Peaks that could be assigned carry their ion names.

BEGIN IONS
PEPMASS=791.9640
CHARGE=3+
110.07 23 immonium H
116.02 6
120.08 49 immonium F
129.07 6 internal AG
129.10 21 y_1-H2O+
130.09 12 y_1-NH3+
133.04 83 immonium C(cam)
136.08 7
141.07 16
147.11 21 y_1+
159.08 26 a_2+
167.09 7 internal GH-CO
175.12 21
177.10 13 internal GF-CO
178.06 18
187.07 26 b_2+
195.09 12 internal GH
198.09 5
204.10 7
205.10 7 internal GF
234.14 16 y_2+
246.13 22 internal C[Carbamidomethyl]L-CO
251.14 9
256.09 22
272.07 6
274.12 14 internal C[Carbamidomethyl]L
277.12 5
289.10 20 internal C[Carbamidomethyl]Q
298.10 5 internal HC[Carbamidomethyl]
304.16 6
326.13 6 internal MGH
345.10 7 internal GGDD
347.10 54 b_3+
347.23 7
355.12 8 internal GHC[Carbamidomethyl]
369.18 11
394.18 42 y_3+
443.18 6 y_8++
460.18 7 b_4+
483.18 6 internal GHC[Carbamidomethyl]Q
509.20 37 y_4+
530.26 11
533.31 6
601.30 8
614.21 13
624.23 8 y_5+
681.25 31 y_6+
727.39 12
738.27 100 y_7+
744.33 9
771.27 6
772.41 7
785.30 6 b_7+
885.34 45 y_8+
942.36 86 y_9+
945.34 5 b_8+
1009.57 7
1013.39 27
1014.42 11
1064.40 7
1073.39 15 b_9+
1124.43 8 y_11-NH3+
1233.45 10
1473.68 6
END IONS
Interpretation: GEC[Carbamidomethyl]LMGHC[Carbamidomethyl]QC[Carbamidomethyl]QAGFGGDDC[Carbamidomethyl]SK
Est. probability: 99%
Could also be: none
Modified residues: carbamidomethylation on C3, carbamidomethylation on C8, carbamidomethylation on C10 and carbamidomethylation on C19; Monoisotopic mass: 2372.8701 Da; Matched intensity: 75%; Backbone bonds with an ion: 15 of 20; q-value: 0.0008; Precursor neutral mass: 2372.870 Da

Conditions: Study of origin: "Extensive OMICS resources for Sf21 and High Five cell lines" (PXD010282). Species listed for the study: Spodoptera frugiperda and Trichoplusia ni. Experimental condition: strain: Sf21; material: cells; extract: tryptic peptides, high pH reversed-phase prefractionated; method: MaxQuant Andromeda peak list, HCD FTMS. Protein digestion was performed with trypsin. Multiply charged fragments may be listed at their singly charged m/z, since the data were charge-deconvoluted.